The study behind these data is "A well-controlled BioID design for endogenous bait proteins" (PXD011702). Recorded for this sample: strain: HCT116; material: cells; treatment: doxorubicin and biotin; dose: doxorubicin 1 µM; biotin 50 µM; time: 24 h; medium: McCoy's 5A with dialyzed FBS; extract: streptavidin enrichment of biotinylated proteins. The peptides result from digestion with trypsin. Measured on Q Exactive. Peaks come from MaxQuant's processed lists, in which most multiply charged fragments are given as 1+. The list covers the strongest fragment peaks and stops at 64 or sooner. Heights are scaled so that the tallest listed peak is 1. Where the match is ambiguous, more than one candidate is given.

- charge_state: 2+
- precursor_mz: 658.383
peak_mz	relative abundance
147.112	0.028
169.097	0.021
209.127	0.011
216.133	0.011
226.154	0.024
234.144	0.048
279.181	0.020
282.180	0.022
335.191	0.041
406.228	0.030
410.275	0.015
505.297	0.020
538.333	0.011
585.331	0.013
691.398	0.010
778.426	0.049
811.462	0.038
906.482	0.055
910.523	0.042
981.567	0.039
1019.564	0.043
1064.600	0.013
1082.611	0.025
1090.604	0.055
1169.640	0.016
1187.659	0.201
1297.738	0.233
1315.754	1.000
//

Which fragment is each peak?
{"y1": 147.112, "y2": 234.144, "y3": 335.191, "y4": 406.228, "y5": 505.297, "y7": 691.398, "y8": 778.426, "y9": 906.482, "y10": 1019.564, "y11": 1090.604, "y12": 1187.659, "b2": 226.154, "b4": 410.275, "b5": 538.333, "b8": 811.462, "b9": 910.523, "b10": 981.567, "b11": 1082.611, "b12": 1169.640, "b12++": 585.331, "y2-H2O": 216.133, "b2-NH3": 209.127, "b3-H2O": 279.181, "b11-H2O": 1064.600, "precursor": 1315.754, "internal-PA": 169.097, "internal-PAL": 282.180}

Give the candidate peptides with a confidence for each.
KPALQSSVVATSK
Estimated confidence: very strong